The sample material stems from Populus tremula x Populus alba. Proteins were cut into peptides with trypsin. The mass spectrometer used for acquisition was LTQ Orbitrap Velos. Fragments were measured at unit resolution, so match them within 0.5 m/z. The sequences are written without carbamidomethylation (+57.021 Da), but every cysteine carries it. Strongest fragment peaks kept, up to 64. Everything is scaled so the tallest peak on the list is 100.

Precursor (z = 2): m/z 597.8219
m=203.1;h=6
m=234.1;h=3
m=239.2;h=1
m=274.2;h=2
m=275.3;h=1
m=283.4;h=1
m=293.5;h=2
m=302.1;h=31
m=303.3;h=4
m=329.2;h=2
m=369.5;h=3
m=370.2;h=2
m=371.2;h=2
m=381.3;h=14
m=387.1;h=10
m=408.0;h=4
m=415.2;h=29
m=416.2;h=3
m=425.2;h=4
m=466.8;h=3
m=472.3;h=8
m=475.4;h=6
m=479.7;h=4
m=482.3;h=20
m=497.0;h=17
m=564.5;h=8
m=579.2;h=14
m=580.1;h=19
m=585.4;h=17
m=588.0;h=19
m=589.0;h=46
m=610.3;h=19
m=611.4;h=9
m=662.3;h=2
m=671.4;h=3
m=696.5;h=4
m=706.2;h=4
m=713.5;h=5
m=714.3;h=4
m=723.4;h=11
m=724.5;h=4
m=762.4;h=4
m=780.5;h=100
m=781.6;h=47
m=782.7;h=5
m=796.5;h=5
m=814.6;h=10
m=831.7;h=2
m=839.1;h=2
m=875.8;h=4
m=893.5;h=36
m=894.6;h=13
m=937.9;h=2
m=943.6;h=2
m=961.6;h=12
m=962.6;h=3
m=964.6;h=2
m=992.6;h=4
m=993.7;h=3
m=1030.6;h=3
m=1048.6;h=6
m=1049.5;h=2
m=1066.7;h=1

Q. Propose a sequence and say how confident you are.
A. SDVLGLQTFSK (99%)

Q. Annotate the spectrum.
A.
m/z 234.1: y2
m/z 381.3: y3
m/z 482.3: y4
m/z 610.3: y5
m/z 723.4: y6
m/z 780.5: y7
m/z 893.5: y8
m/z 992.6: y9
m/z 497.0: y9 2+
m/z 203.1: b2
m/z 302.1: b3
m/z 415.2: b4
m/z 472.3: b5
m/z 585.4: b6
m/z 713.5: b7
m/z 814.6: b8
m/z 961.6: b9
m/z 1048.6: b10
m/z 762.4: y7-H2O
m/z 696.5: b7-NH3
m/z 796.5: b8-H2O
m/z 1030.6: b10-H2O
m/z 274.2: a3
m/z 387.1: a4
m/z 589.0: prec-H2O 2+
m/z 416.2: b4 isotope
m/z 611.4: y5 isotope
m/z 724.5: y6 isotope
m/z 781.6: y7 isotope
m/z 894.6: y8 isotope
m/z 962.6: b9 isotope
m/z 1049.5: b10 isotope

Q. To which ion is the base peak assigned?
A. m/z 780.5 corresponds to y7, i.e. the last 7 residues (GLQTFSK), charge 1+.

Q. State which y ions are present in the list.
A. y2, y3, y4, y5, y6, y7, y8 and y9.